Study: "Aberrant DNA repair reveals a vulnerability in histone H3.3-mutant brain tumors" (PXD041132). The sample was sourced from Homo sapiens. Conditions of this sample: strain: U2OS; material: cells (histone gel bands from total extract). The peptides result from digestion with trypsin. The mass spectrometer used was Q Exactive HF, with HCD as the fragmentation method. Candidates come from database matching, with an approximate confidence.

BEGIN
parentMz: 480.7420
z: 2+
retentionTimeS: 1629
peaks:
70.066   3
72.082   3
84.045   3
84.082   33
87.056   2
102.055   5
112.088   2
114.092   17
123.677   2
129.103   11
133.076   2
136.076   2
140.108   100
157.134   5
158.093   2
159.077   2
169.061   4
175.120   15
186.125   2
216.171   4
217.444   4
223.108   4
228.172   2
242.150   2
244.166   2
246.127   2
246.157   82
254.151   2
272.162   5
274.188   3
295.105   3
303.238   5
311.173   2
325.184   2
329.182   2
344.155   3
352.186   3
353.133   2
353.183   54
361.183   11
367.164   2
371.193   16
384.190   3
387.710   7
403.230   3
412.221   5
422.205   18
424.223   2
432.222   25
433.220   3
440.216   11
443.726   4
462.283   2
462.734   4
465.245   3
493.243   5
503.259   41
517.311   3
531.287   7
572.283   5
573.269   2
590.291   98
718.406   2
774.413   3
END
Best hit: EGK[Propionyl]SAADAR (highly likely)
PTMs: propionylation on K3
Theoretical neutral mass: 959.4672 Da
Matched intensity: 59%
Bond coverage: 7 of 8
Source protein: Integrin-linked kinase-associated serine/threonine phosphatase 2C (ILKAP, Q9H0C8)
Protein positions: 354-362
Protein's organism: Homo sapiens
Precursor neutral mass: 959.469 Da
Identified fragments: 590.291 -> y6; 246.157 -> y2; 353.183 -> b3-H2O; 503.259 -> y5; 432.222 -> y4; 371.193 -> b3; 175.120 -> y1; 440.216 -> b4-H2O; 361.183 -> y3; 387.710 -> y7^2+; 102.055 -> a1; 572.283 -> y6-H2O; 272.162 -> internal K[Propionyl]S; 169.061 -> b2-H2O; 774.413 -> y7; 84.045 -> E-H2O immonium; 344.155 -> y3-NH3; 573.269 -> y6-NH3; 158.093 -> y1-NH3; 159.077 -> a2; 244.166 -> internal K[Propionyl]S-CO; 329.182 -> internal GK[Propionyl]S; 112.088 -> R-NH3 immonium; 242.150 -> internal GK[Propionyl]; 311.173 -> internal GK[Propionyl]S-H2O; 254.151 -> internal K[Propionyl]S-H2O